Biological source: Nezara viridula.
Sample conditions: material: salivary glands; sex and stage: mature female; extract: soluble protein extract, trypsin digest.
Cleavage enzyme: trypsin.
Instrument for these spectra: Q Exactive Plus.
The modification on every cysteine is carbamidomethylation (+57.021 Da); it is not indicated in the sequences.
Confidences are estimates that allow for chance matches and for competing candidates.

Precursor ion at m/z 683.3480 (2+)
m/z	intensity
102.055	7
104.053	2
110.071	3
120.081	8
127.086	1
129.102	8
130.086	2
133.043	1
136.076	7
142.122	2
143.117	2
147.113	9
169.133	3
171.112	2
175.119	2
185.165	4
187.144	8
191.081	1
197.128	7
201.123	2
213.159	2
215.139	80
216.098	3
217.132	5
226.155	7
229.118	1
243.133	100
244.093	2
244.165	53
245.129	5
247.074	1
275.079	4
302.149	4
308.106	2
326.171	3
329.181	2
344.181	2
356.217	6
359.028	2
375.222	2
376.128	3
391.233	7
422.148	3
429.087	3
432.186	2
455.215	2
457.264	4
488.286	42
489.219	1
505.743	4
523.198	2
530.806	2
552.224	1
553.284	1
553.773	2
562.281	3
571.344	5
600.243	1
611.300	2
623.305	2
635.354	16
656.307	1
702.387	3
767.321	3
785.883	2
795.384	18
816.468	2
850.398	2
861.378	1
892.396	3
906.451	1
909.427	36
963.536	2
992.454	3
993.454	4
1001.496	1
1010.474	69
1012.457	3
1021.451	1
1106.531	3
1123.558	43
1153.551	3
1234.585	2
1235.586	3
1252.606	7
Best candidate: LEITNCFPFPK
Confidence: 99%
Calculated monoisotopic mass: 1364.6799 Da | Bonds covered: 10 of 10 | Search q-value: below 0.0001 | Observed mass: 1364.681 Da | Stretches of unproven order: none
Marked peaks:
mz,ion
102.055,imm E
120.081,imm F
129.102,y1-H2O
130.086,y1-NH3
133.043,imm C(cam)
147.113,y1
215.139,a2
216.098,internal TN
217.132,internal FP-CO
226.155,y2-H2O
243.133,b2
244.165,y2
245.129,internal FP
275.079,internal NC
308.106,internal CF
326.171,internal EIT-H2O
329.181,internal ITN
344.181,internal EIT
356.217,b3
376.128,internal TNC
391.233,y3
422.148,internal NCF
455.215,y7²⁺
457.264,b4
488.286,y4
505.743,y8²⁺
523.198,internal TNCF
552.224,internal CFPF
553.773,y9-NH3²⁺
562.281,y9²⁺
635.354,y5
795.384,y6
861.378,b7-NH3
892.396,y7-NH3
909.427,y7
993.454,y8-NH3
1010.474,y8
1106.531,y9-NH3
1123.558,y9
1234.585,y10-H2O
1235.586,y10-H2O M+1
1252.606,y10